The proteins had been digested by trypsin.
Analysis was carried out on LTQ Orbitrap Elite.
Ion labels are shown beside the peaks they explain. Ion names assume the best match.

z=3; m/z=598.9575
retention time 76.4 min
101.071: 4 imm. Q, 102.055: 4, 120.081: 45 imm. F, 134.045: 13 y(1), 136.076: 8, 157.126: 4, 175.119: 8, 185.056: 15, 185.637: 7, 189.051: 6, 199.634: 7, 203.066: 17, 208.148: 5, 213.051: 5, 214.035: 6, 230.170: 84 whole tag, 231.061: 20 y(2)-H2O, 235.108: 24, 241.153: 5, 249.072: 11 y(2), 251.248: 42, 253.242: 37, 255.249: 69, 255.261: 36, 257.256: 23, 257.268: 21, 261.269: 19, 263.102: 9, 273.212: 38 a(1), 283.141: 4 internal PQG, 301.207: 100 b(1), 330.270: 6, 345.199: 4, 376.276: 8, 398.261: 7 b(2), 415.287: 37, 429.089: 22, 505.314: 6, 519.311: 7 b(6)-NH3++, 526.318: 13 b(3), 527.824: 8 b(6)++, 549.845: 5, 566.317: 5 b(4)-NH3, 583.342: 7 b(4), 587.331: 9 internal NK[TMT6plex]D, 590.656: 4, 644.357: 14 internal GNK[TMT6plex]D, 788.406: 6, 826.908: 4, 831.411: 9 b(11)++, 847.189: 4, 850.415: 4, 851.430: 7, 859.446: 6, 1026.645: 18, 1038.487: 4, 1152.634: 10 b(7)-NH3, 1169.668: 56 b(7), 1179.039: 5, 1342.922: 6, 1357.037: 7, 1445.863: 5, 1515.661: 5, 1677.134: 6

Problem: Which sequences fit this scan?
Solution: [TMT6plex]-APQGNK[TMT6plex]DFDDDD
Reliability: confident, 99%

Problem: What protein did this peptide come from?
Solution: T-complex protein 1 subunit theta (A0A3Q2FJ13), residues 535 to 546 (other genes whose proteins hold it: 1).

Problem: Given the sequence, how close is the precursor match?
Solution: The expected m/z is 598.9564, making the error +1.8 ppm.